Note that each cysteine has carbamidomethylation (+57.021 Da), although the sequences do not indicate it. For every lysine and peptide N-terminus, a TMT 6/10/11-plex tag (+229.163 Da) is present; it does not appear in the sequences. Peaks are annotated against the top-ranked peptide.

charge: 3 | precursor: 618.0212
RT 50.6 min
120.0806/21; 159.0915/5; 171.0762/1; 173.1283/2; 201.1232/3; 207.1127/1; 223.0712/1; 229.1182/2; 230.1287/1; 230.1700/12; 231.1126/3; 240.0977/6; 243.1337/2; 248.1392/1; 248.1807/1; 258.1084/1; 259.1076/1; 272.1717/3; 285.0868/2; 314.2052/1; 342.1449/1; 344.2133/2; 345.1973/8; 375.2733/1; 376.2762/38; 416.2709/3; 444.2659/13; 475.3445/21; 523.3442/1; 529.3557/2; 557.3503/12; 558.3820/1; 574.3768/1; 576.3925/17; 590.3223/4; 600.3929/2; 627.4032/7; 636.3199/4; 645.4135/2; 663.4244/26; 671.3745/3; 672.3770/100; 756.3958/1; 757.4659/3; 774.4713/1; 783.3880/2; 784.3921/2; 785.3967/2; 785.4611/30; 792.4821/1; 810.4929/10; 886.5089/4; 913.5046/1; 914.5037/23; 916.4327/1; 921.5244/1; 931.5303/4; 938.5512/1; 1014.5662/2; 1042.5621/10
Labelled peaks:
376.2762	y1 +K
475.3445	y2 +V
576.3925	y3 +T
663.4244	y4 +S
810.4929	y5 +F
938.5512	y6 +Q
345.1973	b1 +D
444.2659	b2 +V
557.3503	b3 +L
672.3770	b4 +D
785.4611	b5 +I
914.5037	b6 +E
1042.5621	b7 +Q
558.3820	y3-H2O
645.4135	y4-H2O
792.4821	y5-H2O
921.5244	y6-NH3
416.2709	a2
529.3557	a3
757.4659	a5
886.5089	a6
1014.5662	a7
173.1283	int(TV-CO)
201.1232	int(TV)
229.1182	int(LD)
240.0977	int(EQ-H2O)
243.1337	int(IE)
258.1084	int(EQ)
120.0806	imm. F
230.1700	tag ion
Ranked matches:
#1 DVLDIEQFSTVK, very strong
Modified residues: only the fixed ones; Chemical formula: C78[13C]8H140N16[15N]2O26; Observed mass: 1851.042 Da

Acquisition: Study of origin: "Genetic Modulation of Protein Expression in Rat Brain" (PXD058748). Organism: Rattus norvegicus. The sample: material: whole brain. Digestion enzyme: trypsin. Mass spectrometer Orbitrap Fusion, fragmentation HCD.